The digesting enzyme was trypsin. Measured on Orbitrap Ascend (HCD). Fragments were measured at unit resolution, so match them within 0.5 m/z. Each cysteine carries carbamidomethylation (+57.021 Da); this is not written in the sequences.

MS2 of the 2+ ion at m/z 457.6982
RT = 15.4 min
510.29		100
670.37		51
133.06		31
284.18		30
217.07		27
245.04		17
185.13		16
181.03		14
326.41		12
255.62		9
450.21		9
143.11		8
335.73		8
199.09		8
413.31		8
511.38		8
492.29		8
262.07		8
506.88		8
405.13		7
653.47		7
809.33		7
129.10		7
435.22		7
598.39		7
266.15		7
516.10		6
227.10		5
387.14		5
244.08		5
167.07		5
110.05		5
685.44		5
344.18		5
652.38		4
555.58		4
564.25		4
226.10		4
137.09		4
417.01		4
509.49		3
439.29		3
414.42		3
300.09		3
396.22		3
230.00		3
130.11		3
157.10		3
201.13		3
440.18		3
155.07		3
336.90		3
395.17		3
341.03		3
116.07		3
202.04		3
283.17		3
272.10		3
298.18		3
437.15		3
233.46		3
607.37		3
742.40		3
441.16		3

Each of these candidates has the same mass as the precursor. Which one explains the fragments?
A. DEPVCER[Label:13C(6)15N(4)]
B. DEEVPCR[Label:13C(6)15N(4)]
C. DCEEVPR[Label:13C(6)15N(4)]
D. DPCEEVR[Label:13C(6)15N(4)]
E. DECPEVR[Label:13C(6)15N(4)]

DECPEVR[Label:13C(6)15N(4)], candidate E. b and y ions that find a matching peak: 5 for A, 4 for B, 4 for C, 4 for D and 9 for E.

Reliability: almost certain
Fragment annotation:
y1	185.13
a2	217.07
b2-18	227.10
b2	245.04
y4(2+)	255.62
y2-18	266.15
y2	284.18
y5(2+)	335.73
b3-18	387.14
y3-17	396.22
b3	405.13
y3	413.31
y4-18	492.29
y4	510.29
y4+i	511.38
y5-18	652.38
y5	670.37